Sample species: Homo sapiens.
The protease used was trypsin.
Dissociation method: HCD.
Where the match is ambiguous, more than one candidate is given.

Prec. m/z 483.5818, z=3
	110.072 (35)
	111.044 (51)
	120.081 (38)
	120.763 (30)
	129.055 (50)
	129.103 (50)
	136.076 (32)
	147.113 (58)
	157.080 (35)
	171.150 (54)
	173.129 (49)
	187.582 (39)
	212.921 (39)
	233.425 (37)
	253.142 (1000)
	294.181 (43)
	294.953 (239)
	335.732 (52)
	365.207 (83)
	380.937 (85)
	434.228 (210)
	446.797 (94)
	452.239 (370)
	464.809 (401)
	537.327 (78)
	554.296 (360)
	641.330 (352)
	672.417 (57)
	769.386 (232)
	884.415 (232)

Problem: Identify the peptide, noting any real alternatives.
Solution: RHASLDGASPYFK (99%)

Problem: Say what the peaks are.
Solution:
147.11	y1
294.18	y2
554.30	y4
641.33	y5
769.39	y7
884.42	y8
365.21	b3
452.24	b4
129.10	y1-H2O
434.23	b4-H2O
110.07	H immonium
120.08	F immonium
136.08	Y immonium

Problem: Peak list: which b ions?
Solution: b3 and b4.

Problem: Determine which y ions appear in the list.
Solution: y1, y2, y4, y5, y7 and y8.

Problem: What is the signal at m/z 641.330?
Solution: The peak at m/z 641.330 is the ion y5, which here means the last 5 residues (SPYFK), charge 1+.

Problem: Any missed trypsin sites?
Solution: missed=1; after R1.